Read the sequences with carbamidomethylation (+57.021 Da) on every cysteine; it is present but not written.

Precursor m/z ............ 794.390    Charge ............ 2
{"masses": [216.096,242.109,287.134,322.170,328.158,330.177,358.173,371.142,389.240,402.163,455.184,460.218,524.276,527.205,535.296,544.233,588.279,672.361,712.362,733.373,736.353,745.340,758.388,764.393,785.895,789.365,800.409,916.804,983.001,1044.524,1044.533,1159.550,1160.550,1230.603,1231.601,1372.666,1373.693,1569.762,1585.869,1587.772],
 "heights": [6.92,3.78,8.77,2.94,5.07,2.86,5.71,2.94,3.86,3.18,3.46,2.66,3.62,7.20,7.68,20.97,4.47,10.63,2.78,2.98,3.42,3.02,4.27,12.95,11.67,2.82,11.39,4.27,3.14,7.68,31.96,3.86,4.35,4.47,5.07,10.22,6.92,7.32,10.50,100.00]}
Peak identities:
mz,ion
535.30,y4
672.36,y5
800.41,y7
1044.53,y9
1159.55,y10
1230.60,y11
1372.67,y13
216.10,b2
287.13,b3
358.17,b4
544.23,b6
527.21,b6-NH3
330.18,a4
328.16,internal NAAA
1160.55,y10 M+1
1231.60,y11 M+1
First choice: TNAAADPFGAHFVNR
Reliability: near certain, 99%
Modified residues: none | Formula: C70H102N22O21 | Intensity explained: 41% | Backbone bonds with an ion: 8 of 14 | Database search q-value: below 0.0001 | Order not shown by the fragments: T1-N2, P7-F8, G9-A10, F12-R15

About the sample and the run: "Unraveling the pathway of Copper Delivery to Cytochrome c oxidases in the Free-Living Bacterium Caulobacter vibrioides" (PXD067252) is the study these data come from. Sample from Caulobacter vibrioides NA1000. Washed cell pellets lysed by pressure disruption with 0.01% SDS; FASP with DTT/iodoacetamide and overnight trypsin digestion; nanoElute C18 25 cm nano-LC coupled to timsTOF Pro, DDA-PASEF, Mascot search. Experimental condition: strain: NA1000; material: whole cells. The proteins were cleaved with trypsin. Tandem mass spectra were obtained on timsTOF Pro.